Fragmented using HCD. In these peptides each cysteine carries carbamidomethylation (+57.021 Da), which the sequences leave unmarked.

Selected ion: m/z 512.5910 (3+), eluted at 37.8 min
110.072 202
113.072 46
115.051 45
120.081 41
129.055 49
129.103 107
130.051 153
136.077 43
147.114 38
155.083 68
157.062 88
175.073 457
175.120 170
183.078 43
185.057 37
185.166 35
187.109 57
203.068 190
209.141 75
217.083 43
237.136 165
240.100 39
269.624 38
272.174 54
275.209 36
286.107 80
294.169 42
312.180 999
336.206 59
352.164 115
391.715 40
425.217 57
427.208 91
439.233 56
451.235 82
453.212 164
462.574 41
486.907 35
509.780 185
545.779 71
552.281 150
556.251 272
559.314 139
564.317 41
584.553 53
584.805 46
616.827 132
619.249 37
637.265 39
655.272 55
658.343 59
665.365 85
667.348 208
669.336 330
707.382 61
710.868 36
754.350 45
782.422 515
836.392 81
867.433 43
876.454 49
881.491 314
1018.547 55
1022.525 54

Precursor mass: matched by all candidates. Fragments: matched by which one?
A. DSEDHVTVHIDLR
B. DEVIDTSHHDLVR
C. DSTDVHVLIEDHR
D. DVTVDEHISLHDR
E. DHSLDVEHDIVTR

Option: C; peptide: DSTDVHVLIEDHR. Count the b and y ions that match: 4 for A, 2 for B, 18 for C, 4 for D and 3 for E.

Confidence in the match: 99%
Ion assignments: immonium H 110.072, a2 175.073, y1 175.120, b2-H2O 185.057, b2 203.068, internal-VH-CO 209.141, internal-TD 217.083, internal-VH 237.136, y4-H2O^2 269.624, b3-H2O 286.107, y2-H2O 294.169, y2 312.180, internal-VHV 336.206, internal-DVH 352.164, y6^2 391.715, y3 427.208, internal-DVHV 451.235, internal-TDVH 453.212, y8^2 509.780, y4 556.251, y9^2 559.314, y10^2 616.827, b6-H2O 637.265, b6 655.272, y11-H2O^2 658.343, y11^2 667.348, y5 669.336, y12^2 710.868, b7 754.350, y6 782.422, b8 867.433, y7 881.491, y8 1018.547